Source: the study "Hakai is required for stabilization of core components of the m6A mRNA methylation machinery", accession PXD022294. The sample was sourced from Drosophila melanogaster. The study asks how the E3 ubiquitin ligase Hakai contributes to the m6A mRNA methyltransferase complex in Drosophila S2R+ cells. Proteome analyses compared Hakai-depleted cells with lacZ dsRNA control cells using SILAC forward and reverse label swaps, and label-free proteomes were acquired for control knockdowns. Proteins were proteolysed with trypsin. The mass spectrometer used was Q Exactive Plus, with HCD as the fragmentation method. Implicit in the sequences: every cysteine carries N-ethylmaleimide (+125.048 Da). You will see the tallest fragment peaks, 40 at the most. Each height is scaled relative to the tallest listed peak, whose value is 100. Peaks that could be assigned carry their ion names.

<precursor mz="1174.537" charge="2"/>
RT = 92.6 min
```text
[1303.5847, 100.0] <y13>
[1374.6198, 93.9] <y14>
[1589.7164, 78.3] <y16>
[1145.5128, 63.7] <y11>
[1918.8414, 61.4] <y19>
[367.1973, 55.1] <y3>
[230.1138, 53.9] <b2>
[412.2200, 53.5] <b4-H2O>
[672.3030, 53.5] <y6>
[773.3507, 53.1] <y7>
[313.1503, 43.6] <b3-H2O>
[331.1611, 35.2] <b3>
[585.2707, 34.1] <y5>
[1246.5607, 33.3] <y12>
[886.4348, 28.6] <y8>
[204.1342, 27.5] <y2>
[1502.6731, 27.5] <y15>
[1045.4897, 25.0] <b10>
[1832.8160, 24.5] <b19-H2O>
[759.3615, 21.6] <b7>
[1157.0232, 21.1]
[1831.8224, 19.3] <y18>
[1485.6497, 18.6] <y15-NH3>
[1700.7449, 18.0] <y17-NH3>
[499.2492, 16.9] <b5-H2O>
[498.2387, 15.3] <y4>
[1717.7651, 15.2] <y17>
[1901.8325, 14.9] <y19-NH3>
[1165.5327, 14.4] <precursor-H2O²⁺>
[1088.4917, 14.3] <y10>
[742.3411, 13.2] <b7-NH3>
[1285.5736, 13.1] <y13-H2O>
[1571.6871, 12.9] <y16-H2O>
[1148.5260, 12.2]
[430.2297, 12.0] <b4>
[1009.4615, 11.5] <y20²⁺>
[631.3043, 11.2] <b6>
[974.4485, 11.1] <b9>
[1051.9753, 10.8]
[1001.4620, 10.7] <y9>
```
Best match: TQTVSNQSQAGTGSDLTSSMYGK
Estimated confidence: 99%
Other candidates: none close
PTMs: none | Elemental formula: C94H154N28O40S | Calculated monoisotopic mass: 2347.0598 Da | Bonds covered: 20 of 22 | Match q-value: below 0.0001 | Protein match: Protein lingerer (lig, Q86S05) | Protein positions: 1217-1239 | Species: Drosophila melanogaster | Stretches of unproven order: T1-Q2, G22-K23